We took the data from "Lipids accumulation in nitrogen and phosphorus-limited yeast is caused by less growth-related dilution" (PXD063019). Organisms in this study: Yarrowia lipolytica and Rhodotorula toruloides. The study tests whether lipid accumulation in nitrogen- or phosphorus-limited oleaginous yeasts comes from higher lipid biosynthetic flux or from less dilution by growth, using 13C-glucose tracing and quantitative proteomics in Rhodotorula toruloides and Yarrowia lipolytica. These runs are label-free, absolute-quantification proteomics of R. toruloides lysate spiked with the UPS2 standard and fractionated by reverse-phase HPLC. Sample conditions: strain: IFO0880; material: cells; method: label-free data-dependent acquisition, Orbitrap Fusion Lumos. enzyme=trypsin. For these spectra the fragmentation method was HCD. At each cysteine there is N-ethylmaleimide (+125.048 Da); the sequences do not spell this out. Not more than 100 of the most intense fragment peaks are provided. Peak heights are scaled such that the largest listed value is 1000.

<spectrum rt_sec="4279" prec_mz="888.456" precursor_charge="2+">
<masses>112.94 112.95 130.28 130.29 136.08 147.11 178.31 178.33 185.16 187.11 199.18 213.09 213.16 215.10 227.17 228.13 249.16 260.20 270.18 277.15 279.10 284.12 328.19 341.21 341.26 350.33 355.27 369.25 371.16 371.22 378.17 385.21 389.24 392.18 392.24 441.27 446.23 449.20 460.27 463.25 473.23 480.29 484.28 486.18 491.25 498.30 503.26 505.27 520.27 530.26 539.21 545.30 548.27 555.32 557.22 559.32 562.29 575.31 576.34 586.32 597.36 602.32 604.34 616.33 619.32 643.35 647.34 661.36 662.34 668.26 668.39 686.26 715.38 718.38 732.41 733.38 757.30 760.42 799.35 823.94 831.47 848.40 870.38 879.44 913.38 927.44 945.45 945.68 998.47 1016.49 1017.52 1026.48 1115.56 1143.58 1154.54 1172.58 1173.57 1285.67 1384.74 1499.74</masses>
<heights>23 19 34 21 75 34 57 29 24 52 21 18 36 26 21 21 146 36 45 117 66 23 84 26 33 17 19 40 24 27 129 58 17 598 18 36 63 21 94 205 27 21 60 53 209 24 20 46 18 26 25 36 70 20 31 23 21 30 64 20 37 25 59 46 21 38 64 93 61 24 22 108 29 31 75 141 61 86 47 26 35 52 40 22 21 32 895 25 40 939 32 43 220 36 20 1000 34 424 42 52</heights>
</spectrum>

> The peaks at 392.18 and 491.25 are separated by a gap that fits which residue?
Spacing 99.07 -> valine (V), residue mass 99.07.

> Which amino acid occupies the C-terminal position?
The residue is lysine (K).

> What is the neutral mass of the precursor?
That works out to 1774.897 Da: (m/z − 1.00728) × 2.

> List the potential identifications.
LYDVLGVAPDASDAEIK
Match probability: 0.99

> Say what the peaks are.
Y immonium 136.08
y1 147.11
int. VL-CO 185.16
int. DV-CO 187.11
int. PD 213.09
int. VL 213.16
int. DV 215.10
int. GVA 228.13
a2 249.16
y2 260.20
int. VLG 270.18
b2 277.15
int. YD 279.10
int. APD 284.12
int. DVL 328.19
int. VLGV 369.25
y3-H2O 371.22
int. YDV 378.17
int. DVLG 385.21
y3 389.24
b3 392.18
y4 460.27
a4 463.25
y9++ 473.23
int. PDASD 486.18
b4 491.25
int. PDASDA 557.22
y5 575.31
a5 576.34
b5-H2O 586.32
b5 604.34
b6 661.36
y6 662.34
y7 733.38
b7 760.42
b8 831.47
y8 848.40
precursor-H2O++ 879.44
y9-H2O 927.44
y9 945.45
y10-H2O 998.47
y10 1016.49
y11 1115.56
y12 1172.58
y13 1285.67
y14 1384.74
y15 1499.74

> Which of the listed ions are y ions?
y1, y2, y3, y4, y5, y6, y7, y8, y9, y10, y11, y12, y13, y14 and y15.

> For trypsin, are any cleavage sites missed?
None.

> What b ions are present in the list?
b2, b3, b4, b5, b6, b7 and b8.

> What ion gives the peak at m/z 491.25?
m/z 491.25 represents b4, namely the first 4 residues (LYDV), charge 1+.